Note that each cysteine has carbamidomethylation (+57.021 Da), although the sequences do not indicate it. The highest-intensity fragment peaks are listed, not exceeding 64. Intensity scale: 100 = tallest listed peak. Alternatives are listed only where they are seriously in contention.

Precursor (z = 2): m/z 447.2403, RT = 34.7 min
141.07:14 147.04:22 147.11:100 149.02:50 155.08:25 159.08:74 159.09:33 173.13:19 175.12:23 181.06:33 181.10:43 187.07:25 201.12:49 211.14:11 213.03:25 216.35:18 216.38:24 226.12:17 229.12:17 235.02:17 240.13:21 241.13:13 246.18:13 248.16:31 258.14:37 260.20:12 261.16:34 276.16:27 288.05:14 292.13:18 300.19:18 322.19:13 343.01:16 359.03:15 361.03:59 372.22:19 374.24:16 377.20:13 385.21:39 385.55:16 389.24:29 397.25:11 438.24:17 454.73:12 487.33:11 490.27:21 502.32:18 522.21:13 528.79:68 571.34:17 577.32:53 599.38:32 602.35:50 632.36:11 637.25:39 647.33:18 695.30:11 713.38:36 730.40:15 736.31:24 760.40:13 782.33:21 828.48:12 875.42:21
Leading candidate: YQDILNK
Confidence: almost certain, 99%
Lower-ranked matches: none in contention
PTMs: none
Elemental formula: C40H64N10O13
Calculated mass: 892.4654 Da
Error: +0.7 ppm
Intensity explained: 18%
Bond coverage: 6 of 6
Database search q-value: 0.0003
Residues the ladder does not order: none
Fragment annotation:
147.11,y1
261.16,y2
374.24,y3
487.33,y4
602.35,y5
730.40,y6
292.13,b2
713.38,y6-NH3
438.24,prec-H2O++

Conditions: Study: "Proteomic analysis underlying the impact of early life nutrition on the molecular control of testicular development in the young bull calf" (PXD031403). organism=Bos taurus. Sample details: material: testes parenchyma. The protease used was trypsin. Precursors were fragmented using HCD; instrument: Q Exactive.